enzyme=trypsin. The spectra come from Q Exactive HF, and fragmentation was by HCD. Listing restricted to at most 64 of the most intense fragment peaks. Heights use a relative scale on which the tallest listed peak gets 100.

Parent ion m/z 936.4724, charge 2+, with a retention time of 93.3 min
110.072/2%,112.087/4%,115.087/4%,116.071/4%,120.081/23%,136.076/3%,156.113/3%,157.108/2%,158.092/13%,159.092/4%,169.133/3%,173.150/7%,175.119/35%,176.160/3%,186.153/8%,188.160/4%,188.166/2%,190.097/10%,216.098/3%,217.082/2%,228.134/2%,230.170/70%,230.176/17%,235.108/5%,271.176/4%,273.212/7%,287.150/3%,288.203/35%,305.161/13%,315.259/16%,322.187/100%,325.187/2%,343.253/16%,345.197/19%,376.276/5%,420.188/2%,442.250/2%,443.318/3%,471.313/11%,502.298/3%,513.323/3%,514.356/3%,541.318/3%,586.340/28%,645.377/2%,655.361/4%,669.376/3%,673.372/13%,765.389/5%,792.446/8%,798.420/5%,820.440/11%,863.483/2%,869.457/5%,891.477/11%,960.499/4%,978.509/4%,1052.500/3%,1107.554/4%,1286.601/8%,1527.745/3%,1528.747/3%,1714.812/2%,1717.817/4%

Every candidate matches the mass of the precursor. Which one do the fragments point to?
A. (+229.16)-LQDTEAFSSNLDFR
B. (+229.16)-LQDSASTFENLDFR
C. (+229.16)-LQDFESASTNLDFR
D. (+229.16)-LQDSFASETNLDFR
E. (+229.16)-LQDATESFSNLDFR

Result: D, (+229.16)-LQDSFASETNLDFR.

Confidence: 99%
Identified fragments:
y2: 322.187
tag ion: 230.170
y1: 175.119
b3: 586.340
imm F: 120.081
b1: 343.253
a1: 315.259
b4: 673.372
y2-NH3: 305.161
y1-NH3: 158.092
b5: 820.440
b6: 891.477
b2: 471.313
y11: 1286.601
a5: 792.446
int(SF): 235.108
y6: 765.389
b7: 978.509
b8: 1107.554
imm R-NH3: 112.087
b4-H2O: 655.361
b7-H2O: 960.499
int(TN): 216.098
a2: 443.318
y9: 1052.500
y1-H2O: 157.108
int(NL): 228.134
y3-NH3: 420.188
a4: 645.377
int(SE): 217.082
a6: 863.483